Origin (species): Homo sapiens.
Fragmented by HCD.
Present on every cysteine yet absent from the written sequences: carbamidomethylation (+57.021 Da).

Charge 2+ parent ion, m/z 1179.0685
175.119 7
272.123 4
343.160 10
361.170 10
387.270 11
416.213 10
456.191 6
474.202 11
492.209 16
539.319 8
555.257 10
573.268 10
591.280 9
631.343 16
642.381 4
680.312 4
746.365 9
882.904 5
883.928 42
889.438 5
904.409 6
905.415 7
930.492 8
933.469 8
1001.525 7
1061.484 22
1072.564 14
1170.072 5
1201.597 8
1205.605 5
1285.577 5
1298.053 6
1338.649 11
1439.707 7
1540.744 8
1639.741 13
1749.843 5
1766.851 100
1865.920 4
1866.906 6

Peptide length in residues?
Number of residues: 22.

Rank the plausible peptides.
{"TSTAMVPETTHEAAAIDEDVLR": "99%"}

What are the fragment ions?
1766.851 y16, 883.928 y16²⁺, 492.209 b5, 631.343 y5, 1072.564 y10, 387.270 y3, 474.202 b5-H2O, 1338.649 y12, 573.268 b6-H2O, 343.160 b4-H2O, 361.170 b4, 746.365 y6, 591.280 b6, 933.469 y17²⁺, 930.492 y8, 1201.597 y11, 1540.744 y14, 1001.525 y9, 175.119 y1, 1439.707 y13, 1170.072 prec-H2O²⁺, 1749.843 y16-NH3, 1285.577 b12, 1865.920 y17, 272.123 b3-H2O